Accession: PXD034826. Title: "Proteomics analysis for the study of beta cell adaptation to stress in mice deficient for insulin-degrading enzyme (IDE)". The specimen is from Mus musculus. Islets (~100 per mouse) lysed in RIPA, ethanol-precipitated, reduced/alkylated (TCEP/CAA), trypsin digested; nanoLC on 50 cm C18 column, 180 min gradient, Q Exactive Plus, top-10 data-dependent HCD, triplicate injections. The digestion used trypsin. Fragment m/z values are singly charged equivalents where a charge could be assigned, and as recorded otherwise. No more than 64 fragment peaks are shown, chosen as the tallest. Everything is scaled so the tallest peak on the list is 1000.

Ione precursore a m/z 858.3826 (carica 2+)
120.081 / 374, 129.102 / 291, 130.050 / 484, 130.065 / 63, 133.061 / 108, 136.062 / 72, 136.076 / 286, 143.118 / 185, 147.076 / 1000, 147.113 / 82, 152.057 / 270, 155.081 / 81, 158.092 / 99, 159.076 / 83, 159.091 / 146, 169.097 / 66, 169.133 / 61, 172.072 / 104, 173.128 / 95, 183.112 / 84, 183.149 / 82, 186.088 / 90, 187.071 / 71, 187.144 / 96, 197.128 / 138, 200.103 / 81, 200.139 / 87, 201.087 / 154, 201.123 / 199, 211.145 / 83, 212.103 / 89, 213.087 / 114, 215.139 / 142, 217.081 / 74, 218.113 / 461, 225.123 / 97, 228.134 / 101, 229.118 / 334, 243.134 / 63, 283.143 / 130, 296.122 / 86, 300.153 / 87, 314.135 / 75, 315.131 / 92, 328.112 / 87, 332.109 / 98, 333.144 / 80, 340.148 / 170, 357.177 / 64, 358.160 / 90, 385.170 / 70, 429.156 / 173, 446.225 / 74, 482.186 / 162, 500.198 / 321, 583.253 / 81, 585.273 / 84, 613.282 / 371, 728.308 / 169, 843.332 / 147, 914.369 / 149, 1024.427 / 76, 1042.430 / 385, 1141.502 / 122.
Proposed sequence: DPDTAIDDAQVELDAQ (prob. 0.99)
Calculated monoisotopic mass: 1714.7534 Da | Intensity explained: 66% | Cleavages seen: 14 of 15 | Observed mass: 1714.751 Da | Stretches of unproven order: D1-P2
Peak identities: y1 = 147.076 | y2 = 218.113 | y3 = 333.144 | y4 = 446.225 | b2 = 213.087 | b3 = 328.112 | b4 = 429.156 | b5 = 500.198 | b6 = 613.282 | b7 = 728.308 | b8 = 843.332 | b9 = 914.369 | b10 = 1042.430 | b11 = 1141.502 | y1-NH3 = 130.050 | y2-H2O = 200.103 | y2-NH3 = 201.087 | y3-H2O = 315.131 | b5-H2O = 482.186 | b10-H2O = 1024.427 | int(DA-CO) = 159.076 | int(DA) = 187.071 | int(QV-CO) = 200.139 | int(ID-CO) = 201.123 | int(EL-CO) = 215.139 | int(DT) = 217.081 | int(EL-H2O) = 225.123 | int(QV) = 228.134 | int(ID) = 229.118 | int(EL) = 243.134 | int(PDT-H2O) = 296.122 | int(AID) = 300.153 | int(PDT) = 314.135 | int(ELD-H2O) = 340.148 | int(QVE) = 357.177 | int(ELD) = 358.160 | int(PDTA) = 385.170